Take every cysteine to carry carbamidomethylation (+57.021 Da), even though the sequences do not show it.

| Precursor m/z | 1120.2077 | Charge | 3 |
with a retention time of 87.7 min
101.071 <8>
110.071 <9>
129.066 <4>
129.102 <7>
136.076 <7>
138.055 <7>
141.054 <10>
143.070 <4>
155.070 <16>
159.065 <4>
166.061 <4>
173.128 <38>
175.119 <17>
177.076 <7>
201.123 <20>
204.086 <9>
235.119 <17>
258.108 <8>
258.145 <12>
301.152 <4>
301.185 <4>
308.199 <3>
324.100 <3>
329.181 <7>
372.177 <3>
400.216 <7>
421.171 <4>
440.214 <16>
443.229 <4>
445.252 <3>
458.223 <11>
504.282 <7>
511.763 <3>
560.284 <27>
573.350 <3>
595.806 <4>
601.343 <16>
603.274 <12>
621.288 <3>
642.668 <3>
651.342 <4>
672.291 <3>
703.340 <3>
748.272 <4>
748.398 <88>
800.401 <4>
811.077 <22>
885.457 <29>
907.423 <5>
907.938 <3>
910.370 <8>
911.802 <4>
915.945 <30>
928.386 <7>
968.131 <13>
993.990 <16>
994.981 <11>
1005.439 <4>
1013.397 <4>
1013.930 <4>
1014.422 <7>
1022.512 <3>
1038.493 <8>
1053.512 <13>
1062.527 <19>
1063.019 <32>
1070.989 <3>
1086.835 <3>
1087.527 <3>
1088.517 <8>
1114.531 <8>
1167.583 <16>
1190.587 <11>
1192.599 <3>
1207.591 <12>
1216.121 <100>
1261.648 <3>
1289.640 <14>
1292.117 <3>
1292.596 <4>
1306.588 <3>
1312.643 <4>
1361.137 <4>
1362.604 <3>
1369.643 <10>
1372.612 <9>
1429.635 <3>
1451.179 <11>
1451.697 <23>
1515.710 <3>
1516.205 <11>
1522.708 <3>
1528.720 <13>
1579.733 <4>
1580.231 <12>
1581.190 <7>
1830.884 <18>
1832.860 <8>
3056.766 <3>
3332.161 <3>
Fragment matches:
175.119 y1 +R
504.282 y4 +SLE
651.342 y5 +F
748.398 y6 +P
885.457 y7 +H
443.229 y7²⁺
1022.512 y8 +H
511.763 y8²⁺
560.284 y9²⁺ +P
1190.587 y10 +A
595.806 y10²⁺
1261.648 y11 +A
703.340 y13²⁺ +GS
1830.884 y17
915.945 y17²⁺
993.990 y19²⁺ +GV
1062.527 y20²⁺ +H
1167.583 y22²⁺ +PI
1216.121 y23²⁺ +P
1289.640 y24²⁺ +F
1369.643 y25²⁺ +C
1451.179 y26²⁺ +Y
1515.710 y27²⁺ +E
1579.733 y29²⁺ +GA
201.123 b2 +TV
258.145 b3 +G
329.181 b4 +A
458.223 b5 +E
621.288 b6 +Y
928.386 b8 +CF
1372.612 b12
1429.635 b13 +G
1528.720 b14 +V
400.216 y3-NH3
907.423 y17-NH3²⁺
1053.512 y20-H2O²⁺
1207.591 y23-NH3²⁺
1361.137 y25-NH3²⁺
440.214 b5-H2O
603.274 b6-H2O
910.370 b8-H2O
173.128 a2
301.185 a4
1114.531 parent-NH3³⁺
129.066 int(GA)
235.119 int(PH)
258.108 int(EQ)
324.100 int(YC)
372.177 int(PHH)
421.171 int(GAEY)
445.252 int(PPIH)
601.343 int(PPIHGV)
101.071 Imm-Q
110.071 Imm-H
136.076 Imm-Y
1580.231 y29²⁺ 13C
Possible sequences:
  TVGAEYCFPPIHGVPAEQGSAAPHHPFSLER 0.99
Monoisotopic mass: 3357.5989 Da
Intensity explained: 71%
Cleavages seen: 22 of 30
Taxon: Homo sapiens
Measured neutral mass: 3357.601 Da
Residues whose order the peaks leave open: T1-V2, P10-I11, P15-Q18, G19-S20, S28-E30

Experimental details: Organism of origin: Homo sapiens. The sample: material: ejaculated spermatozoa. Enzyme used for proteolysis: trypsin. Method used for fragmentation: HCD.